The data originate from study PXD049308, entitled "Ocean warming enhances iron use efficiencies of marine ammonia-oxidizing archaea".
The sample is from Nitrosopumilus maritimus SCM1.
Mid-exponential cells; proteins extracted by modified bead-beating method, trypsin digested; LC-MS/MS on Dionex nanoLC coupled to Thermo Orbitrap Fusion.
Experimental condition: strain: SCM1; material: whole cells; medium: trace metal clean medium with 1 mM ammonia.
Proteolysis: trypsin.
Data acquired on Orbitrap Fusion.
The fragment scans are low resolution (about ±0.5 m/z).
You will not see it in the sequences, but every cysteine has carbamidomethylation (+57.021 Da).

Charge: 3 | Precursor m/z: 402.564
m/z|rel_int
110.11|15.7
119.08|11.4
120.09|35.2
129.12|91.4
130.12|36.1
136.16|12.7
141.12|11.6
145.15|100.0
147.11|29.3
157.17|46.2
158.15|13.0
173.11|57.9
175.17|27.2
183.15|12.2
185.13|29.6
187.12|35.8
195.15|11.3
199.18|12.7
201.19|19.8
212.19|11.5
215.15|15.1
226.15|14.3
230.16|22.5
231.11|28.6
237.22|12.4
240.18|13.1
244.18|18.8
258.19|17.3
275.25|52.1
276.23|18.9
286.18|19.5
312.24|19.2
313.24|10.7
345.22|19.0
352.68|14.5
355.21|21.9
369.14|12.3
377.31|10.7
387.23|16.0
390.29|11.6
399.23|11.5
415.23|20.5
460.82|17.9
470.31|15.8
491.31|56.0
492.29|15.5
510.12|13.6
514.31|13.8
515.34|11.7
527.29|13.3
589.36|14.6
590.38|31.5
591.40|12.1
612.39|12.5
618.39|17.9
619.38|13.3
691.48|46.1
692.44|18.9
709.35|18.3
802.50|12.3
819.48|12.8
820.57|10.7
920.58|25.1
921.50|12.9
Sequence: TAITQTVTDKK
Estimated probability: 0.99
Alternative assignments: -
Modifications: none; Backbone bonds with an ion: 9 of 10; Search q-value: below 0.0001; Protein match: Asparagine synthase (Nmar_1466, A9A3V0); Residues: 14-24; Neutral mass: 1204.670 Da; Residues the ladder does not order: T1-A2
Peak labels: 129.12 [y1-H2O], 145.15 [a2], 147.11 [y1], 173.11 [b2], 275.25 [y2], 286.18 [b3], 369.14 [b4-H2O or y10^3+], 387.23 [b4], 390.29 [y3], 460.82 [y8^2+], 491.31 [y4], 492.29 [y4 13C], 590.38 [y5], 591.40 [y5 13C], 691.48 [y6], 692.44 [y6 13C], 802.50 [y7-NH3], 819.48 [y7], 920.58 [y8], 921.50 [y8 13C]